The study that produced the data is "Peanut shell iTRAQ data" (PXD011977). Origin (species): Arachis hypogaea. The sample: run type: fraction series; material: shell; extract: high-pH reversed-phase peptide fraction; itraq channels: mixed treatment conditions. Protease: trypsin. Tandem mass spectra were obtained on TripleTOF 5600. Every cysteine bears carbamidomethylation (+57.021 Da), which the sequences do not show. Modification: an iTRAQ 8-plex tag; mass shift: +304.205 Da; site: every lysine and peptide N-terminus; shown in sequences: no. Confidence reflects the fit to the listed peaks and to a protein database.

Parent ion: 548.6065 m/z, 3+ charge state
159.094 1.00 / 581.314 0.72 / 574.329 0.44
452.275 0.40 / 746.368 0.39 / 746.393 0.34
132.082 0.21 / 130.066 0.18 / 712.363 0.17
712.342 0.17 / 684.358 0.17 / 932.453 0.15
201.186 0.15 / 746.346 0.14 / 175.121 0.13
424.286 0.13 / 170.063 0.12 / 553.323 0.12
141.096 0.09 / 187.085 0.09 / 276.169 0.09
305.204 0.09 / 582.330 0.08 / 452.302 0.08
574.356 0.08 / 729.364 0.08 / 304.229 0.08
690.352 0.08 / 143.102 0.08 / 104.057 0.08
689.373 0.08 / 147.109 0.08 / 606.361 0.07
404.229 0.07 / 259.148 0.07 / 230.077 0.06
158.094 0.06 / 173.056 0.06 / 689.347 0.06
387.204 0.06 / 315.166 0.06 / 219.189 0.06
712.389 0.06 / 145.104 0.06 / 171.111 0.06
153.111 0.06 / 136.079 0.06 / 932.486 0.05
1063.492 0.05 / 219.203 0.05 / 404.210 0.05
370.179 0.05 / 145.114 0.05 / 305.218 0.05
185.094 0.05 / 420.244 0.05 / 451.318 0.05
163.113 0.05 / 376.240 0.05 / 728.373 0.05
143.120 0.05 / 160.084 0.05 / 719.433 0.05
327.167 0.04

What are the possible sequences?
FEMWGDGLQTR (prob. 99%)

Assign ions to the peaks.
y1-NH3 at 158.09 | imm(W) at 159.09 | internal GL at 171.11 | internal GD at 173.06 | y1 at 175.12 | internal GDG at 230.08 | y2 at 276.17 | y3-NH3 at 387.20 | y3 at 404.23 | a1 at 424.29 | b1 at 452.28 | a2 at 553.32 | y5 at 574.33 | b2 at 581.31 | a3 at 684.36 | y6 at 689.35 | b3 at 712.36 | y7-H2O at 728.37 | y7-NH3 at 729.36 | y7 at 746.37 | y8 at 932.45 | y9 at 1063.49

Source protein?
NAD-dependent epimerase/dehydratase domain-containing protein (Ahy_A06g027525, A0A445CNY6), residues 232 to 242 (other genes whose proteins hold it: 2).

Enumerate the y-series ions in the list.
y1, y2, y3, y5, y6, y7, y8 and y9.

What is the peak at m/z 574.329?
The ion observed at m/z 574.329 is y5. It represents the last 5 residues (GLQTR), charge 1+.